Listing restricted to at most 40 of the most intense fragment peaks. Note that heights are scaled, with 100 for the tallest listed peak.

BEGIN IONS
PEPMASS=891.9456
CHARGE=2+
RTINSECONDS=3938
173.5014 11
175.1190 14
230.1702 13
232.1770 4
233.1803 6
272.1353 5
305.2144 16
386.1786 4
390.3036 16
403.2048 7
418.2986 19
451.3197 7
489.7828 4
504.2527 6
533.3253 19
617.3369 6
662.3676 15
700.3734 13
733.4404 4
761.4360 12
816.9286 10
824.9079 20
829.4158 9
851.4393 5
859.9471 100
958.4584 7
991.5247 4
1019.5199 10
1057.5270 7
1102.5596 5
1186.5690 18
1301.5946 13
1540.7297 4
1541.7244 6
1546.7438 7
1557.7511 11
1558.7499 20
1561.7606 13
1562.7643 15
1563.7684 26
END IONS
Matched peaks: 175.1190 [y1] | 272.1353 [y2-NH3] | 305.2144 [intact tag] | 386.1786 [y3-NH3] | 390.3036 [a1] | 403.2048 [y3] | 418.2986 [b1] | 504.2527 [y4] | 533.3253 [b2] | 617.3369 [y5] | 662.3676 [b3] | 700.3734 [y6-CH4SO] | 733.4404 [a4] | 761.4360 [b4] | 829.4158 [y7-CH4SO] | 859.9471 [p-CH4SO²⁺] | 958.4584 [y8-CH4SO] | 991.5247 [a6] | 1019.5199 [b6] | 1057.5270 [y9-CH4SO] | 1102.5596 [b7-CH4SO] | 1186.5690 [y10-CH4SO] | 1301.5946 [y11-CH4SO]
Peptide candidates:
1) [+304.2071]-IDEVEEM[+15.9949]LTNNR 0.99
Monoisotopic mass: 1781.8790 Da
Mass error: -1.3 ppm
Intensity explained: 64%
Backbone bonds with an ion: 9 of 11
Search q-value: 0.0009
Protein match: NADH dehydrogenase [ubiquinone] iron-sulfur protein 2, mitochondrial (Ndufs2, Q641Y2)
Position in protein: 255-266
Observed mass: 1781.877 Da
Stretches of unproven order: none

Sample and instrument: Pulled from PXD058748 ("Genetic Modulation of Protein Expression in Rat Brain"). Material from Rattus norvegicus was analysed. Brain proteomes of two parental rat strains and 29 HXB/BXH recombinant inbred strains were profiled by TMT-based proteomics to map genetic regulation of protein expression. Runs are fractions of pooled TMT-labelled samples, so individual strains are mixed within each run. Experimental condition: material: whole brain. Protease for the digest: trypsin. Note that the data were acquired on Orbitrap Fusion with HCD fragmentation.